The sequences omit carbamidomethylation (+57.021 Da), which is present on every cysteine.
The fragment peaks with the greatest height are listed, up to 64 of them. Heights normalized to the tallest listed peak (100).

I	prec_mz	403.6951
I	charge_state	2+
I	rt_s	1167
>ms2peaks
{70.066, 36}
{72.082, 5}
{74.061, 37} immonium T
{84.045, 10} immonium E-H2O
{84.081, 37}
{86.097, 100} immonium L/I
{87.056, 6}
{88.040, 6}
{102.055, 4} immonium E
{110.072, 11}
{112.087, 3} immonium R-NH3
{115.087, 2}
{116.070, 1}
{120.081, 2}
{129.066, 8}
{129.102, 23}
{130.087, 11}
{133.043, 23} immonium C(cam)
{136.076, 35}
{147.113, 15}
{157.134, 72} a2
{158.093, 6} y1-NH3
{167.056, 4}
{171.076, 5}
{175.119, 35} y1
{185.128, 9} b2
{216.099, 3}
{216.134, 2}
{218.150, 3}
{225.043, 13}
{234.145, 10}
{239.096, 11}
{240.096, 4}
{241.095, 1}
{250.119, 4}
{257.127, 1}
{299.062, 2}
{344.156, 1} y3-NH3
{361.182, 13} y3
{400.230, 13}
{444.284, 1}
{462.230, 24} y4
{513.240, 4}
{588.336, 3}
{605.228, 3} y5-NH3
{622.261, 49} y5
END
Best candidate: ALCTGER (confidence 0.95)
Elemental formula: C31H55N11O12S; Monoisotopic mass: 805.3752 Da; Explained intensity: 58%; Cleavages seen: 4 of 6; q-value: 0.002; Protein match: Peptidyl-prolyl cis-trans isomerase CYP19-1 (CYP19-1, Q38900); Location: 39-45; Protein's organism: Arabidopsis thaliana; Measured neutral mass: 805.376 Da; Order not fixed by the main ion series: A1-L2, G5-E6

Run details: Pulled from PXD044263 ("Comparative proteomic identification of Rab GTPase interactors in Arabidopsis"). The sample was obtained from Arabidopsis thaliana. Conditions of this sample: strain: Col-0; material: roots; treatment: naphthyl acetic acid; dose: 5 µM; time: 3 days after treatment (17 days growth); medium: 0.3x Murashige and Skoog, 1% sucrose, liquid; extract: anti-GFP co-immunoprecipitation of crosslinked microsomes. Enzyme used for proteolysis: trypsin. For these measurements the instrument was Q Exactive.